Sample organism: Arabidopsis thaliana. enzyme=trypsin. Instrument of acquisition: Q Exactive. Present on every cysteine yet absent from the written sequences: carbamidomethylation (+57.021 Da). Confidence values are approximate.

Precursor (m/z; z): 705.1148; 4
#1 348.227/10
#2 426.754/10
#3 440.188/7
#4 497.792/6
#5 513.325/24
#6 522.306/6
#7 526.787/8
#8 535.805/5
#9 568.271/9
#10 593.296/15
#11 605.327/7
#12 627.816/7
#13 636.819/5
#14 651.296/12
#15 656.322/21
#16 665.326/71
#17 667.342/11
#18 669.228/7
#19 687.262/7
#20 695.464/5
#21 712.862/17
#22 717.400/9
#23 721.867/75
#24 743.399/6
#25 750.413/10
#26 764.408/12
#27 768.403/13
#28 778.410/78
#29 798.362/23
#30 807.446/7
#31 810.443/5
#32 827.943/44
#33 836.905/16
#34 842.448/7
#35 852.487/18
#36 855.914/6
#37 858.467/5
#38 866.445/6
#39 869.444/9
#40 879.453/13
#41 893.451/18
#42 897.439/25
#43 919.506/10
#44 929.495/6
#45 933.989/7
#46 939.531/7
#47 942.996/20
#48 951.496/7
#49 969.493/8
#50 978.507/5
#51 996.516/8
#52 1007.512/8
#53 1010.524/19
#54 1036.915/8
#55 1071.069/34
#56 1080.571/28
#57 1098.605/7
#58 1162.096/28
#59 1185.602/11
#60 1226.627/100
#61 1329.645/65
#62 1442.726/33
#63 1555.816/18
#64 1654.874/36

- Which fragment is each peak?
  852.487 -> b_7, 426.754 -> b_7++, 939.531 -> b_8 +S, 1185.602 -> b_10 +MD, 593.296 -> b_10++, 636.819 -> b_11++ +S, 1329.645 -> b_12 +G, 665.326 -> b_12++, 1442.726 -> b_13 +I, 721.867 -> b_13++, 1555.816 -> b_14 +L, 778.410 -> b_14++, 1654.874 -> b_15 +V, 827.943 -> b_15++, 942.996 -> b_17++ +TE, 1080.571 -> b_19++ +KF, 1162.096 -> b_20++ +Y, 1226.627 -> b_21++ +E, 764.408 -> y_13-H2O++, 526.787 -> b_9-H2O++, 627.816 -> b_11-H2O++, 656.322 -> b_12-H2O++, 712.862 -> b_13-H2O++, 933.989 -> b_17-H2O++

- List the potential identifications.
  LRKDPLESMDSGILVTEKFYEVFT (almost certain)

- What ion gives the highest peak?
  The peak at m/z 1226.627 is b_21++: the first 21 residues (LRKDPLESMDSGILVTEKFYE), charge 2+.

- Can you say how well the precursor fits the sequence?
  From the calculated m/z, 705.1149, an error of -0.2 ppm follows.

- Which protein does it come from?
  Magnesium-chelatase subunit ChlI-2, chloroplastic (CHLI2, Q5XF33), residues 395 to 418 (shared; other genes: 3).

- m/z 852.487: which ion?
  m/z 852.487 is identified as b_7, representing the first 7 residues (LRKDPLE), charge 1+.